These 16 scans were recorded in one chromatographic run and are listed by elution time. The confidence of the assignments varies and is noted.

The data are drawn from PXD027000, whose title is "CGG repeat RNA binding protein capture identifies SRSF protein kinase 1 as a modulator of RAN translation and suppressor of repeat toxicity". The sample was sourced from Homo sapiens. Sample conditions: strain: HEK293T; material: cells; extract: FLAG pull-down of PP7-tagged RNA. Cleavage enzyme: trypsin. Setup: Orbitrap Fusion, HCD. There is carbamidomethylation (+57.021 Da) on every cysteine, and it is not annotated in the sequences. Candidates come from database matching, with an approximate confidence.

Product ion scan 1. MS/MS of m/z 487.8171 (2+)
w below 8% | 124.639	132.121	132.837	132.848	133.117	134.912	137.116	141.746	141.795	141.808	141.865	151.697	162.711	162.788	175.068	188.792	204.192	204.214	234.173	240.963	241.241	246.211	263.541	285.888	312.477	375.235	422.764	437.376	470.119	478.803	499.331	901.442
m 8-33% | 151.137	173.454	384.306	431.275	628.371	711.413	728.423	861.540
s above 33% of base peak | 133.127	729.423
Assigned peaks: 151.137 y(1) | 384.306 y(3) | 499.331 y(4) | 628.371 y(5) | 729.423 y(6) | 861.540 y(7) | 431.275 y(7)²⁺ | 246.211 b(2) | 133.127 y(1)-H2O | 711.413 y(6)-H2O | 422.764 y(7)-NH3²⁺ | 234.173 internal-K(+4.03)T
Call: IK(+4.03)TEDTK(+4.03)K(+4.03) - 99%
Mods: a SILAC label on K2, a SILAC label on K7 and a SILAC label on K8 | Molecular formula: C41H63[2H]12N11O15 | Theoretical neutral mass: 973.6197 Da | Residues the ladder does not order: T6-K7

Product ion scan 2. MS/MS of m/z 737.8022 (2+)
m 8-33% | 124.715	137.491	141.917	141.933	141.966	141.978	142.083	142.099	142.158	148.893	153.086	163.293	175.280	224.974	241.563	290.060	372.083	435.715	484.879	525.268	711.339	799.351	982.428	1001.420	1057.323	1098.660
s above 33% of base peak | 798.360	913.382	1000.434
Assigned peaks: 525.268 y(4) | 711.339 y(6) | 798.360 y(7) | 913.382 y(8) | 1000.434 y(9) | 982.428 y(9)-H2O
Call: DGSSQSDSGEEQSR(+6.02) - 90%
Mods: a heavy SILAC label on R14 | Molecular formula: C47[13C]6H85N19O30 | Theoretical neutral mass: 1473.5911 Da | Residues the ladder does not order: D1-Q5, G9-E10, E11-R14

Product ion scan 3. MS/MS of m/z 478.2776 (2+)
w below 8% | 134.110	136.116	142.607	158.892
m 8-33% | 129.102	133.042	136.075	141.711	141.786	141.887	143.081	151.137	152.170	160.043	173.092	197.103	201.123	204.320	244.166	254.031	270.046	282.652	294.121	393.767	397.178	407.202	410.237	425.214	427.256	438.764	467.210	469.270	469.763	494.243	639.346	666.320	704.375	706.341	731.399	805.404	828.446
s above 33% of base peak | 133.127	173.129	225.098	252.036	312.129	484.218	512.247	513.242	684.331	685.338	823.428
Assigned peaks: 151.137 y(1) | 410.237 y(3) | 823.428 y(7) | 706.341 b(6) | 805.404 b(7) | 133.127 y(1)-H2O | 134.110 y(1)-NH3 | 469.270 precursor-H2O²⁺ | 469.763 precursor-NH3²⁺ | 133.042 immonium C(cam)
Call: K(+4.03)GQEVCVK(+4.03) - 55%; something unlisted - 45%

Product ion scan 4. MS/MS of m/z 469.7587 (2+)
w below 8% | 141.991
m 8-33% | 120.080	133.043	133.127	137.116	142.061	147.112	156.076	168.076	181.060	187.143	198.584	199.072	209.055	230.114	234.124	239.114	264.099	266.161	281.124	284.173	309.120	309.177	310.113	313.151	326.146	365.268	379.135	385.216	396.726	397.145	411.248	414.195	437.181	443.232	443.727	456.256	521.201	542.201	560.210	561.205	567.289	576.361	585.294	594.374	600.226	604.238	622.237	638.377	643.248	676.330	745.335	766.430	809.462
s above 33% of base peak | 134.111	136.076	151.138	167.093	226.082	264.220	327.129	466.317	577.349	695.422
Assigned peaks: 151.138 y(1) | 264.220 y(2) | 365.268 y(3) | 466.317 y(4) | 594.374 y(5) | 695.422 y(6) | 809.462 y(7) | 133.127 y(1)-H2O | 134.111 y(1)-NH3 | 576.361 y(5)-H2O | 577.349 y(5)-NH3 | 396.726 y(7)-NH3²⁺ | 226.082 b(2)-H2O | 327.129 b(3)-H2O | 230.114 internal-TQ
Call: ENTQTTIK(+4.03) - 99%
Mods: a SILAC label on K8 | Molecular formula: C38H63[2H]4N11O16 | Theoretical neutral mass: 937.5018 Da | Residues the ladder does not order: none

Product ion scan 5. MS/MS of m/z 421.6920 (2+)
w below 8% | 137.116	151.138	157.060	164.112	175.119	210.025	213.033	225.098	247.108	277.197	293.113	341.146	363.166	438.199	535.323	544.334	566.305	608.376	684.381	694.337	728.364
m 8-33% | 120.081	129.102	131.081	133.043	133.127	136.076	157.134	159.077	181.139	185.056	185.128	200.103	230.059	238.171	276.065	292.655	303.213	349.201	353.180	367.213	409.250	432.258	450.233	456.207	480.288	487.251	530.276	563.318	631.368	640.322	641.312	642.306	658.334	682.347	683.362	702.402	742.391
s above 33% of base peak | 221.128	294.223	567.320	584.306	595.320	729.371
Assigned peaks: 181.139 y(1) | 294.223 y(2) | 409.250 y(3) | 480.288 y(4) | 567.320 y(5) | 682.347 y(6) | 276.065 b(2) | 164.112 y(1)-NH3 | 277.197 y(2)-NH3 | 133.043 a(1)
Call: CDSADLR(+6.02) - 99%
Mods: a heavy SILAC label on R7 | Molecular formula: C25[13C]6H53N11O14S | Theoretical neutral mass: 841.3695 Da | Residues the ladder does not order: none

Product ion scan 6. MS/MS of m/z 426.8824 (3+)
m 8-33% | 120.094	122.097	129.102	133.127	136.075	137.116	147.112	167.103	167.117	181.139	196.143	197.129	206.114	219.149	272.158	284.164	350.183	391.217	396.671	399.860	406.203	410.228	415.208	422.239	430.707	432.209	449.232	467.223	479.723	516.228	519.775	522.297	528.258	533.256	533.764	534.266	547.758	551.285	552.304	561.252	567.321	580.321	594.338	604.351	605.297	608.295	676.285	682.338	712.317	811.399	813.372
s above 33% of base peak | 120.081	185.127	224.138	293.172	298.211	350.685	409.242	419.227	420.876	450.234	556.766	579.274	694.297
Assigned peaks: 185.127 y(1) | 272.158 y(2) | 419.227 y(3) | 293.172 y(4)²⁺ | 350.685 y(5)²⁺ | 415.208 y(6)²⁺ | 479.723 y(7)²⁺ | 528.258 y(8)²⁺ | 556.766 y(9)²⁺ | 224.138 b(2) | 450.234 b(4) | 579.274 b(5) | 694.297 b(6) | 430.707 b(7)²⁺ | 547.758 b(9)²⁺ | 167.117 y(1)-H2O | 567.321 y(4)-H2O | 284.164 y(4)-H2O²⁺ | 811.399 y(6)-H2O | 406.203 y(6)-H2O²⁺ | 676.285 b(6)-H2O | 196.143 a(2) | 422.239 a(4) | 420.876 precursor-H2O³⁺ | 120.081 immonium F
Call: R(+10.01)GPEEDR(+10.01)FSR(+10.01) - 99%
Mods: a heavy SILAC label on R1, a heavy SILAC label on R7 and a heavy SILAC label on R10 | Molecular formula: C33[13C]18H81N7[15N]12O18 | Theoretical neutral mass: 1277.6255 Da | Residues the ladder does not order: none

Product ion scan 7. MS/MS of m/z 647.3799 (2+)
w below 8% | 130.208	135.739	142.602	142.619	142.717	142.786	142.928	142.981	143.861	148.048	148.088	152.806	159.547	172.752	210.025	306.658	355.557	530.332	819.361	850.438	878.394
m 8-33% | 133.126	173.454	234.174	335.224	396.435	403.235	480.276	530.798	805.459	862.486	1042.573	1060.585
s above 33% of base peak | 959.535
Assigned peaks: 805.459 y(8) | 403.235 y(8)²⁺ | 862.486 y(9) | 959.535 y(10) | 480.276 y(10)²⁺ | 1060.585 y(11) | 530.798 y(11)²⁺ | 234.174 b(2) | 335.224 b(3) | 1042.573 y(11)-H2O
Call: TK(+4.03)TPGPGAQSALR(+6.02) - 85%; something unlisted - 15%
Mods: a SILAC label on K2 and a heavy SILAC label on R13 | Molecular formula: C48[13C]6H90[2H]4N18O18 | Theoretical neutral mass: 1292.7446 Da | Residues the ladder does not order: T1-K2, P6-R13

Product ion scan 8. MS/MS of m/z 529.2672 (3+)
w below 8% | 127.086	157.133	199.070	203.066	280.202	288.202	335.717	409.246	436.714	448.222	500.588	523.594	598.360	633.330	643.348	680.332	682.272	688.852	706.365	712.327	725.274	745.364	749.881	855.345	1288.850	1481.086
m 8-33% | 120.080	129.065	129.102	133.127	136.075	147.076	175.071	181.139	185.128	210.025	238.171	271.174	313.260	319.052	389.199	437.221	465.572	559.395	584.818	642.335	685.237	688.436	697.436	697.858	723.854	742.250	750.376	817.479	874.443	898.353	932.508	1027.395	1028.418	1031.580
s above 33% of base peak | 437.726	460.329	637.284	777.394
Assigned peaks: 181.139 y(1) | 313.260 y(2) | 157.133 y(2)²⁺ | 460.329 y(3) | 559.395 y(4) | 280.202 y(4)²⁺ | 688.436 y(5) | 817.479 y(6) | 409.246 y(6)²⁺ | 932.508 y(7) | 1031.580 y(8) | 584.818 y(9)²⁺ | 642.335 y(10)²⁺ | 706.365 y(11)²⁺ | 749.881 y(12)²⁺ | 175.071 b(2) | 898.353 b(8) | 1027.395 b(9) | 335.717 y(5)-H2O²⁺ | 633.330 y(10)-H2O²⁺ | 697.858 y(11)-NH3²⁺ | 147.076 a(2) | 523.594 precursor-NH3³⁺ | 120.080 immonium F
Call: SSQDHVDEEVFK(+4.03)R(+6.02) - 99%
Mods: a SILAC label on K12 and a heavy SILAC label on R13 | Molecular formula: C60[13C]6H98[2H]4N20O25 | Theoretical neutral mass: 1584.7777 Da | Residues the ladder does not order: none

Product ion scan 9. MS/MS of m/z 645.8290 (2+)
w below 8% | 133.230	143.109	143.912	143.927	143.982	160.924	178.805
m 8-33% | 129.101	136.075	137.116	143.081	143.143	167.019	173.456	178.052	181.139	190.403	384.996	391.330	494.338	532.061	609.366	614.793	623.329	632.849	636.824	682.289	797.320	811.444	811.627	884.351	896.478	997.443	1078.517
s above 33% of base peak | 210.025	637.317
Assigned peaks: 181.139 y(1) | 494.338 y(4) | 609.366 y(5) | 682.289 b(6) | 797.320 b(7) | 884.351 b(8) | 997.443 b(9) | 636.824 precursor-H2O²⁺ | 637.317 precursor-NH3²⁺
Call: R(+6.02)MGESDDSILR(+6.02) - 99%
Mods: a heavy SILAC label on R1 and a heavy SILAC label on R11 | Molecular formula: C38[13C]12H87N17O20S | Theoretical neutral mass: 1289.6437 Da | Residues the ladder does not order: R1-D6

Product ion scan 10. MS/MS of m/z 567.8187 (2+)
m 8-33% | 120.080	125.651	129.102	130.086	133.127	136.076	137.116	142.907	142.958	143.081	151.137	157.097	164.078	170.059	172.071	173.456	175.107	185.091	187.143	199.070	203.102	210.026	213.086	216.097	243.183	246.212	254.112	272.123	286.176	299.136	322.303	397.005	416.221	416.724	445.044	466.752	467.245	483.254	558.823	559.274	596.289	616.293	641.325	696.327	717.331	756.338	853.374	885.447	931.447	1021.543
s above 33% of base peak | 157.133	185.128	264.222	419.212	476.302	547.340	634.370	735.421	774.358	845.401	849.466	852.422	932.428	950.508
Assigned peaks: 151.137 y(1) | 264.222 y(2) | 476.302 y(4) | 547.340 y(5) | 634.370 y(6) | 735.421 y(7) | 849.466 y(8) | 950.508 y(9) | 1021.543 y(10) | 185.128 b(2) | 286.176 b(3) | 133.127 y(1)-H2O | 246.212 y(2)-H2O | 416.724 y(8)-NH3²⁺ | 466.752 y(9)-H2O²⁺ | 467.245 y(9)-NH3²⁺ | 483.254 b(5)-H2O | 641.325 b(7)-H2O | 157.133 a(2) | 185.091 internal-PD-CO | 213.086 internal-PD | 216.097 internal-TN
Call: LATNTSAPDLK(+4.03) - 99%
Mods: a SILAC label on K11 | Molecular formula: C48H79[2H]4N13O18 | Theoretical neutral mass: 1133.6230 Da | Residues the ladder does not order: P8-D9

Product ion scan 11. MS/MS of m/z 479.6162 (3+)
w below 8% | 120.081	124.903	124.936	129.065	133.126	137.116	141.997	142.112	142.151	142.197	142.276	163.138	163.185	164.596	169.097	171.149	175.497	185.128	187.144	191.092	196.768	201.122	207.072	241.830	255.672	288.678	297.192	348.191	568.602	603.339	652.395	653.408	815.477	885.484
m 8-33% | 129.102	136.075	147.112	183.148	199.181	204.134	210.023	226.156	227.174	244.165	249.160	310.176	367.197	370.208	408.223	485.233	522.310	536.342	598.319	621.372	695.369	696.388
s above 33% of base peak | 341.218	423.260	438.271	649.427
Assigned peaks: 147.112 y(1) | 244.165 y(2) | 341.218 y(3) | 438.271 y(4) | 652.395 y(6) | 815.477 y(7) | 226.156 b(2) | 297.192 b(3) | 522.310 b(5) | 621.372 b(6) | 885.484 b(8) | 129.102 y(1)-H2O | 136.075 immonium Y
Call: PKAPQVYTIPPPK with an M+1 precursor - 90%
Mods: none | Molecular formula: C69H110N16O17 | Theoretical neutral mass: 1434.8235 Da | Residues the ladder does not order: P1-K2, P4-Q5

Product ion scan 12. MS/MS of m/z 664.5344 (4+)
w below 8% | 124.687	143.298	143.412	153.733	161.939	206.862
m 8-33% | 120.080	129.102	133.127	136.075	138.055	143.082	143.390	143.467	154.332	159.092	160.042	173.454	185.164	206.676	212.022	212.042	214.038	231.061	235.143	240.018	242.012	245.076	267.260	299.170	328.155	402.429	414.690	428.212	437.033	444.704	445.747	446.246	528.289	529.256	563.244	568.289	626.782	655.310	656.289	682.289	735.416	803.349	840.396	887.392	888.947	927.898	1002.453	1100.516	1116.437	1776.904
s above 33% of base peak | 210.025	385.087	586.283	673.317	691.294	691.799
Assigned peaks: 299.170 y(2) | 428.212 y(3) | 529.256 y(4) | 586.283 y(5) | 673.317 y(6) | 626.782 b(11)²⁺ | 691.294 b(12)²⁺ | 655.310 y(6)-H2O | 656.289 y(6)-NH3 | 328.155 y(6)-H2O²⁺ | 682.289 b(12)-H2O²⁺ | 803.349 b(14)-H2O²⁺ | 120.080 immonium F | 159.092 immonium W | 691.799 b(12)²⁺ M+1
Call: WAHDK(+8.01)FSGEEGEIEDDESGTENR(+10.01) - 90%
Mods: a heavy SILAC label on K5 and a heavy SILAC label on R23 | Molecular formula: C97[13C]12H157N25[15N]6O46 | Theoretical neutral mass: 2654.1124 Da | Residues the ladder does not order: W1-G11, I13-E17, N22-R23

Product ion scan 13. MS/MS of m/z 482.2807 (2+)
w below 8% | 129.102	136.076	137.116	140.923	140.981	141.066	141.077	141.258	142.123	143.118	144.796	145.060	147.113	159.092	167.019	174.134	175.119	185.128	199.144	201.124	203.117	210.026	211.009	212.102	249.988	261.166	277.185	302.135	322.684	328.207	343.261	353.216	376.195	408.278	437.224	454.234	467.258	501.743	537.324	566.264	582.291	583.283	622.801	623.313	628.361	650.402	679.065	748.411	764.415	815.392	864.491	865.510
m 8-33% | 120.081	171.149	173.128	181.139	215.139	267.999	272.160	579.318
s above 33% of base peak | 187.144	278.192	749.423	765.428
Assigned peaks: 181.139 y(1) | 278.192 y(2) | 579.318 y(5) | 749.423 y(7) | 215.139 b(2) | 272.160 b(3) | 261.166 y(2)-NH3 | 376.195 y(3)-NH3 | 187.144 a(2) | 173.128 internal-IS-CO | 201.124 internal-IS | 302.135 internal-SVD | 174.134 internal-IS-CO M+1
Call: TIGISVDPR(+6.02) - 95%
Mods: a heavy SILAC label on R9 | Molecular formula: C35[13C]6H72N12O14 | Theoretical neutral mass: 962.5492 Da | Residues the ladder does not order: T1-I2, S5-D7

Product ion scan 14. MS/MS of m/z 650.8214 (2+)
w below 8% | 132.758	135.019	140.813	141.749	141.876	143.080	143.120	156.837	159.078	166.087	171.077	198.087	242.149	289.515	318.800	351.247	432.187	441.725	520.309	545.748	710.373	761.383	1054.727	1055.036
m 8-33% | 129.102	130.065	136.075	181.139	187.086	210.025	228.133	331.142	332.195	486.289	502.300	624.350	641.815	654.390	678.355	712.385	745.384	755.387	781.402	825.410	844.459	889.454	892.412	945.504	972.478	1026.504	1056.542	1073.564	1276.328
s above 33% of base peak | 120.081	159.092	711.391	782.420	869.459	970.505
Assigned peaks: 181.139 y(1) | 351.247 y(3) | 624.350 y(5) | 711.391 y(6) | 782.420 y(7) | 869.459 y(8) | 970.505 y(9) | 331.142 b(3) | 432.187 b(4) | 641.815 precursor-H2O²⁺ | 159.078 internal-SA | 159.092 immonium W
Call: SGWTSASSWAVR(+6.02) - 99%
Mods: a heavy SILAC label on R12 | Molecular formula: C51[13C]6H83N17O18 | Theoretical neutral mass: 1299.6303 Da | Residues the ladder does not order: S1-W3, S8-W9, A10-V11

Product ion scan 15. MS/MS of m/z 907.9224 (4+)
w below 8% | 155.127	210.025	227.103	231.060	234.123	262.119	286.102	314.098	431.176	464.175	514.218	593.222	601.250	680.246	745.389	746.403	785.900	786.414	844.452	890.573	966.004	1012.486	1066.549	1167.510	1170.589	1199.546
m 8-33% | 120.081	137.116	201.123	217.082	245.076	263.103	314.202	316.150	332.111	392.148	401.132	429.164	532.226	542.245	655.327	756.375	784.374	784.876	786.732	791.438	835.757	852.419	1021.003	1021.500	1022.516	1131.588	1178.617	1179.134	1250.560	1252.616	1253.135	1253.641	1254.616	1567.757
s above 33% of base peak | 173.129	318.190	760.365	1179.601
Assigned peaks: 155.127 y(1) | 318.190 y(2) | 760.365 y(6) | 1199.546 y(10) | 1567.757 y(14) | 784.374 y(14)²⁺ | 1066.549 y(19)²⁺ | 1179.601 y(21)²⁺ | 786.732 y(21)³⁺ | 1253.135 y(22)²⁺ | 835.757 y(22)³⁺ | 201.123 b(2) | 316.150 b(3) | 431.176 b(4) | 532.226 b(5) | 137.116 y(1)-H2O | 1170.589 y(21)-H2O²⁺ | 514.218 b(5)-H2O | 601.250 b(6)-H2O | 173.129 a(2) | 217.082 internal-DT | 227.103 internal-PE | 231.060 internal-DD | 234.123 internal-NF-CO | 245.076 internal-DE | 262.119 internal-NF | 263.103 internal-FD | 314.098 internal-DDT-H2O | 332.111 internal-DDT | 392.148 internal-FDE | 429.164 internal-PESD | 464.175 internal-SNFD | 542.245 internal-PESDI | 655.327 internal-PESDIL | 120.081 immonium F | 784.876 y(14)²⁺ M+1 | 1253.641 y(22)²⁺ M+1
Call: SIDDTSNFDEFPESDILK(+8.01)PTVATSNHPETDYK(+8.01) - 90%
Mods: a heavy SILAC label on K18 and a heavy SILAC label on K32 | Molecular formula: C145[13C]12H234N34[15N]4O60 | Theoretical neutral mass: 3627.6711 Da | Residues the ladder does not order: S1-I2, S6-E10, P12-E13, S14-K18, P19-A22, T23-H26, P27-D30

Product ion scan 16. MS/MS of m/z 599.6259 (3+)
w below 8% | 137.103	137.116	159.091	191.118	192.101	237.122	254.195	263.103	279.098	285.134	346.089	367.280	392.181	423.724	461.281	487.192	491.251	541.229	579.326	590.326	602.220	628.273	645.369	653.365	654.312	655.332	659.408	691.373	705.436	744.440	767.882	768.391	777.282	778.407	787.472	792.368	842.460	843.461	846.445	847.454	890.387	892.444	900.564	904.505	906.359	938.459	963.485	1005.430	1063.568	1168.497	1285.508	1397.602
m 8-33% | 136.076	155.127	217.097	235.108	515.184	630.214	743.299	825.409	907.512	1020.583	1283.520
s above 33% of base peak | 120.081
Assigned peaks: 155.127 y(1) | 254.195 y(2) | 367.280 y(3) | 645.369 y(5) | 744.440 y(6) | 907.512 y(7) | 1020.583 y(8) | 579.326 y(9)²⁺ | 767.882 y(12)²⁺ | 825.409 y(13)²⁺ | 263.103 b(2) | 777.282 b(6) | 137.116 y(1)-H2O | 235.108 a(2) | 279.098 internal-YD | 285.134 internal-FH | 346.089 internal-DDD | 392.181 internal-YDL | 491.251 internal-VYDL | 541.229 internal-YVYD | 120.081 immonium F | 136.076 immonium Y
Call: FDDDFHIYVYDLVK(+8.01) - 99%
Mods: a heavy SILAC label on K14 | Molecular formula: C80[13C]6H117N15[15N]2O25 | Theoretical neutral mass: 1795.8549 Da | Residues the ladder does not order: D3-F5, Y10-D11